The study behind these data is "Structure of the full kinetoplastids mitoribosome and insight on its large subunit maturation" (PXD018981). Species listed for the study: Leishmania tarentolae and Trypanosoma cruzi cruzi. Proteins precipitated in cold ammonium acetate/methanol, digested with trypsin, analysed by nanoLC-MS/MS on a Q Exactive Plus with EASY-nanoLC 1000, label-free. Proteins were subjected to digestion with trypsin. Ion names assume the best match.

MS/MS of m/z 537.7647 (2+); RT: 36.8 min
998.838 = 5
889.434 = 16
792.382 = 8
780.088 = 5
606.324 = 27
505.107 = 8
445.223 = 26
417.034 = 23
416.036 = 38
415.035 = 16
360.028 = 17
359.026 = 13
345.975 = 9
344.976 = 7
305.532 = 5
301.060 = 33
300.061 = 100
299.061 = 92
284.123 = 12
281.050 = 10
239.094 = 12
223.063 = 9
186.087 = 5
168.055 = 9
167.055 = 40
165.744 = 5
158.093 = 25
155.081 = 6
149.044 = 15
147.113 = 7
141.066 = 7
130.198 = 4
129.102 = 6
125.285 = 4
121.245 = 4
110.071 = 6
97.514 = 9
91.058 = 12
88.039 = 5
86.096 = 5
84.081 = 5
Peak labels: 147.11 y1+ +K, 606.32 y6+, 792.38 y8+ +GE, 889.43 y9+ +P, 445.22 y9++, 186.09 b2+ +NA, 129.10 y1-H2O+, 158.09 a2+, 84.08 Imm-K-NH3
Assignment: NAPGEPGYAAK
Confidence: probable
Other possibilities: none
Calculated monoisotopic mass: 1073.5142 Da
Cleavages seen: 4 of 10
Residues the ladder does not order: N1-A2, G4-E5, P6-A10